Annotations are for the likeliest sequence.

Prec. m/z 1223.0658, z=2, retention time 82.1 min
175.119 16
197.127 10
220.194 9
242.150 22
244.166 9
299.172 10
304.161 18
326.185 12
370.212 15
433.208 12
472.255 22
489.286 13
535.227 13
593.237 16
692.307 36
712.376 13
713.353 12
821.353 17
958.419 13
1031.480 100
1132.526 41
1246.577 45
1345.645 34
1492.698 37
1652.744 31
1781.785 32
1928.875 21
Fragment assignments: 175.119 -> y1+ +R, 304.161 -> y2+ +E, 433.208 -> y3+ +E, 593.237 -> y4+ +C[+57.0215], 692.307 -> y5+ +V, 821.353 -> y6+ +E, 1031.480 -> y8+ +PI, 1132.526 -> y9+ +T, 1246.577 -> y10+ +N, 1345.645 -> y11+ +V, 1492.698 -> y12+ +F, 1652.744 -> y13+ +C[+57.0215], 1781.785 -> y14+ +E, 1928.875 -> y15+ +F, 242.150 -> b3+ +AGL, 370.212 -> b4+ +Q, 299.172 -> internal-GLQ
Sequence: AGLQFFEC[+57.0215]FVNTPIEVC[+57.0215]EER, high
Mods: carbamidomethylation on C8 and carbamidomethylation on C17; Chemical formula: C108H161N27O34S2; Mass error: +1.2 ppm; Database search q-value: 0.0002; Protein: Uncharacterized protein (RRG08_062073, A0AAE0ZI26); Species: Elysia crispata; Neutral mass: 2444.117 Da; Order not shown by the fragments: A1-L3, P13-I14

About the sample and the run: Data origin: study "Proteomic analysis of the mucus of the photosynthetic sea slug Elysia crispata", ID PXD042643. The origin of the sample is Elysia crispata. Experimental condition: material: mucus; time: adult. The enzyme used for digestion was trypsin. Instrument: Q Exactive (fragmentation by HCD).